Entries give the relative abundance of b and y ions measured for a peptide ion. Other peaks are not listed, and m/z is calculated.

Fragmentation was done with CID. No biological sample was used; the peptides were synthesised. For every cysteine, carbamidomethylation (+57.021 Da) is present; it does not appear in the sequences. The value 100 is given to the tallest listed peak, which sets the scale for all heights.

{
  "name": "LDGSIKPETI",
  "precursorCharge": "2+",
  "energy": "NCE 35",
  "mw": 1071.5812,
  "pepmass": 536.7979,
  "peaks": [[229.12,26.00,"b2+"],[233.15,18.01,"y2+"],[286.14,100.00,"b3+"],[356.21,4.00,"b7++"],[362.19,1.00,"y3+"],[373.17,11.00,"b4+"],[420.73,2.00,"b8++"],[422.74,7.00,"y8++"],[459.24,21.00,"y4+"],[471.25,21.00,"b9++"],[480.26,5.00,"y9++"],[486.26,24.00,"b5+"],[587.34,58.98,"y5+"],[614.35,8.00,"b6+"],[700.42,37.01,"y6+"],[787.46,6.00,"y7+"],[840.45,22.00,"b8+"],[844.48,54.00,"y8+"],[941.49,21.00,"b9+"],[959.50,7.00,"y9+"]]
}

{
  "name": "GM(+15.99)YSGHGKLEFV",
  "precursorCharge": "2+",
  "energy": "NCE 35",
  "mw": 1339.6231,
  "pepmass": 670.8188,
  "peaks": [[205.06,4.00,"b2+"],[265.15,18.99,"y2+"],[368.13,5.00,"b3+"],[394.20,2.00,"y3+"],[417.68,2.00,"b8++"],[443.74,2.00,"y8++"],[455.16,3.00,"b4+"],[474.22,5.00,"b9++"],[487.26,3.00,"y9++"],[507.28,4.00,"y4+"],[512.18,2.00,"b5+"],[538.75,29.00,"b10++"],[568.79,21.00,"y10++"],[612.28,100.00,"b11++"],[635.38,6.00,"y5+"],[642.31,6.00,"y11++"],[649.24,15.00,"b6+"],[692.40,14.00,"y6+"],[706.26,3.00,"b7+"],[829.46,7.00,"y7+"],[834.36,11.00,"b8+"],[886.48,10.00,"y8+"],[947.44,9.00,"b9+"],[973.51,10.00,"y9+"],[1076.48,32.01,"b10+"],[1136.57,7.00,"y10+"]]
}

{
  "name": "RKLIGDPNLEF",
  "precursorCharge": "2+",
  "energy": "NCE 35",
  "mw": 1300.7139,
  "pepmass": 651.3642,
  "peaks": [[285.20,1.00,"b2+"],[295.13,2.00,"y2+"],[398.29,2.00,"b3+"],[408.21,2.00,"y3+"],[447.76,4.00,"b8++"],[504.30,21.00,"b9++"],[511.37,9.00,"b4+"],[568.82,100.00,"b10++"],[619.31,52.00,"y5+"],[683.42,81.01,"b6+"],[734.34,2.00,"y6+"],[791.36,1.00,"y7+"],[894.52,7.00,"b8+"],[904.44,2.00,"y8+"],[1007.60,12.00,"b9+"],[1017.53,1.00,"y9+"],[1136.64,2.00,"b10+"]]
}

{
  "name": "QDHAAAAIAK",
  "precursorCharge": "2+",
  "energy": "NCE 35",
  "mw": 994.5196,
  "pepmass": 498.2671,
  "peaks": [[218.15,11.77,"y2+"],[376.72,100.00,"y8++"],[381.15,11.77,"b3+"],[402.27,11.77,"y4+"],[425.21,5.88,"b9++"],[434.24,29.42,"y9++"],[452.19,5.88,"b4+"],[473.31,17.65,"y5+"],[544.35,17.65,"y6+"],[615.38,88.23,"y7+"],[752.44,29.42,"y8+"],[778.38,5.88,"b8+"],[849.42,17.65,"b9+"]]
}

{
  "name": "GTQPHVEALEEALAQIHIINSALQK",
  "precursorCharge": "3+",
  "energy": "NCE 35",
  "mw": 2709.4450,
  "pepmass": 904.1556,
  "peaks": [[275.17,1.59,"y2+"],[388.26,4.76,"y3+"],[459.29,3.18,"y4+"],[512.30,12.70,"y9++"],[521.25,4.76,"b5+"],[531.76,1.59,"b10++"],[546.32,6.35,"y5+"],[568.84,3.18,"y10++"],[596.29,4.76,"b11++"],[620.32,15.87,"b6+"],[631.80,7.94,"b12++"],[632.87,6.35,"y11++"],[660.37,17.46,"y6+"],[668.39,6.35,"y12++"],[688.35,11.11,"b13++"],[723.86,9.53,"b14++"],[724.93,6.35,"y13++"],[749.36,12.70,"b7+"],[760.45,12.70,"y14++"],[773.45,46.05,"y7+"],[787.89,4.76,"b15++"],[820.39,6.35,"b8+"],[824.97,9.53,"y15++"],[844.44,6.35,"b16++"],[886.54,38.10,"y8+"],[889.49,15.87,"y16++"],[912.97,11.11,"b17++"],[933.48,7.94,"b9+"],[946.04,4.76,"y17++"],[969.51,27.00,"b18++"],[981.55,25.41,"y18++"],[1023.59,65.08,"y9+"],[1026.05,17.46,"b19++"],[1046.08,69.84,"y19++"],[1062.52,6.35,"b10+"],[1083.07,12.70,"b20++"],[1095.61,42.87,"y20++"],[1126.59,6.35,"b21++"],[1136.68,20.64,"y10+"],[1162.11,19.05,"b22++"],[1164.14,7.94,"y21++"],[1191.56,4.76,"b11+"],[1212.67,100.00,"y22++"],[1218.65,27.00,"b23++"],[1262.60,9.53,"b12+"],[1264.74,17.46,"y11+"],[1282.68,15.87,"b24++"],[1335.77,11.11,"y12+"],[1375.69,6.35,"b13+"],[1446.72,6.35,"b14+"],[1448.86,3.18,"y13+"],[1519.90,1.59,"y14+"],[1574.78,1.59,"b15+"],[1687.86,6.35,"b16+"]]
}

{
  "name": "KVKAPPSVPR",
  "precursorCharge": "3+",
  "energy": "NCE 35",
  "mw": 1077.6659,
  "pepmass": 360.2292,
  "peaks": [[175.12,2.00,"y1+"],[228.17,4.00,"b2+"],[262.68,7.00,"b5++"],[272.17,15.00,"y2+"],[278.17,3.00,"y5++"],[311.21,6.00,"b6++"],[326.69,16.00,"y6++"],[354.72,100.00,"b7++"],[371.24,5.00,"y3+"],[404.26,7.00,"b8++"],[426.26,6.00,"y8++"],[427.30,3.00,"b4+"],[458.27,17.00,"y4+"],[475.79,14.00,"y9++"],[555.32,14.00,"y5+"],[652.38,2.00,"y6+"],[723.41,2.00,"y7+"]]
}

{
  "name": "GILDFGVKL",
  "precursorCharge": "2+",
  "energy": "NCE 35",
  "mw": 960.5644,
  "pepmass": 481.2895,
  "peaks": [[171.11,13.00,"b2+"],[260.20,54.98,"y2+"],[282.18,2.00,"y5++"],[284.20,12.00,"b3+"],[339.69,1.00,"y6++"],[359.27,11.00,"y3+"],[396.24,29.00,"y7++"],[399.22,9.00,"b4+"],[415.74,100.00,"b8++"],[416.29,50.00,"y4+"],[452.78,64.99,"y8++"],[546.29,10.00,"b5+"],[563.36,13.00,"y5+"],[603.31,5.00,"b6+"],[678.38,25.00,"y6+"],[702.38,75.98,"b7+"],[791.47,50.98,"y7+"],[830.48,66.99,"b8+"]]
}

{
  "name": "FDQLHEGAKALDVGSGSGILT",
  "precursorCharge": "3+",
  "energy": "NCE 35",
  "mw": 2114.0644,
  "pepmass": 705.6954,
  "peaks": [[233.15,3.00,"y2+"],[513.75,1.00,"b9++"],[549.27,2.00,"b10++"],[605.81,10.00,"b11++"],[641.30,1.00,"b5+"],[663.33,10.00,"b12++"],[673.37,5.00,"y15++"],[691.36,3.00,"y8+"],[712.86,8.00,"b13++"],[741.37,2.00,"b14++"],[784.89,4.00,"b15++"],[813.40,2.00,"b16++"],[856.92,2.00,"b17++"],[885.43,15.00,"b18++"],[898.41,1.00,"b8+"],[905.46,1.00,"y10+"],[941.97,100.00,"b19++"],[998.51,38.99,"b20++"]]
}

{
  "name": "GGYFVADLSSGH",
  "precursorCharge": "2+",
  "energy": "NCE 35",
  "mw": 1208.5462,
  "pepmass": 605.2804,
  "peaks": [[213.10,3.00,"y2+"],[278.11,10.00,"b3+"],[300.13,20.00,"y3+"],[387.16,28.00,"y4+"],[425.18,17.00,"b4+"],[466.73,5.00,"y9++"],[500.25,14.00,"y5+"],[524.25,49.00,"b5+"],[548.26,15.00,"y10++"],[576.77,4.00,"y11++"],[595.29,18.01,"b6+"],[615.27,36.01,"y6+"],[686.31,100.00,"y7+"],[710.31,18.99,"b7+"],[785.38,49.00,"y8+"],[823.40,37.01,"b8+"],[910.43,31.01,"b9+"],[932.45,20.00,"y9+"],[997.46,2.00,"b10+"],[1054.48,2.00,"b11+"]]
}

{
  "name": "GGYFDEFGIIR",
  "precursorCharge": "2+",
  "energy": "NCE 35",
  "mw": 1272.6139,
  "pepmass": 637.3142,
  "peaks": [[278.11,26.00,"b3+"],[288.20,48.00,"y2+"],[401.29,21.00,"y3+"],[425.18,17.00,"b4+"],[458.31,75.98,"y4+"],[498.76,6.00,"y8++"],[540.21,22.00,"b5+"],[580.29,47.00,"y9++"],[605.38,70.02,"y5+"],[608.80,9.00,"y10++"],[669.25,26.00,"b6+"],[734.42,41.99,"y6+"],[816.32,35.01,"b7+"],[849.45,100.00,"y7+"],[873.34,15.00,"b8+"],[986.43,47.00,"b9+"],[996.51,68.99,"y8+"],[1099.51,28.00,"b10+"]]
}

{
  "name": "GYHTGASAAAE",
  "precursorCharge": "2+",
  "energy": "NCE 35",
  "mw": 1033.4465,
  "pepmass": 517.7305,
  "peaks": [[148.06,8.00,"y1+"],[219.10,29.00,"y2+"],[290.13,8.00,"y3+"],[358.15,3.00,"b3+"],[361.17,5.00,"y4+"],[373.17,2.00,"b8++"],[408.69,23.00,"b9++"],[444.20,100.00,"b10++"],[448.20,7.00,"y5+"],[459.20,6.00,"b4+"],[489.22,1.00,"y10++"],[576.26,1.00,"y7+"],[587.26,10.00,"b6+"],[674.29,6.00,"b7+"],[677.31,4.00,"y8+"],[745.33,16.00,"b8+"],[814.37,2.00,"y9+"],[816.36,77.00,"b9+"],[887.40,93.02,"b10+"]]
}

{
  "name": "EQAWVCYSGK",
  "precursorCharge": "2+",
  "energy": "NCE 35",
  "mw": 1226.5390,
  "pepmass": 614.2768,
  "peaks": [[204.13,6.00,"y2+"],[258.11,18.01,"b2+"],[291.17,17.00,"y3+"],[329.15,18.99,"b3+"],[357.17,3.00,"y6++"],[450.21,4.00,"y7++"],[454.23,18.99,"y4+"],[485.73,5.00,"y8++"],[515.22,37.99,"b4+"],[549.76,2.00,"y9++"],[713.33,100.00,"y6+"],[774.32,9.00,"b6+"],[899.41,75.98,"y7+"],[937.39,10.00,"b7+"],[970.45,29.00,"y8+"],[1024.42,11.00,"b8+"],[1081.44,3.00,"b9+"],[1098.50,3.00,"y9+"]]
}

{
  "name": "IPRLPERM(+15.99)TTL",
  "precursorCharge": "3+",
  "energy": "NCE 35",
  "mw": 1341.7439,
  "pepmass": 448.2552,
  "peaks": [[132.10,2.00,"y1+"],[233.15,2.00,"y2+"],[353.72,1.00,"b6++"],[367.25,1.00,"b3+"],[383.69,2.00,"y6++"],[555.81,9.00,"b9++"],[566.81,7.00,"y9++"],[606.33,81.01,"b10++"],[615.34,100.00,"y10++"]]
}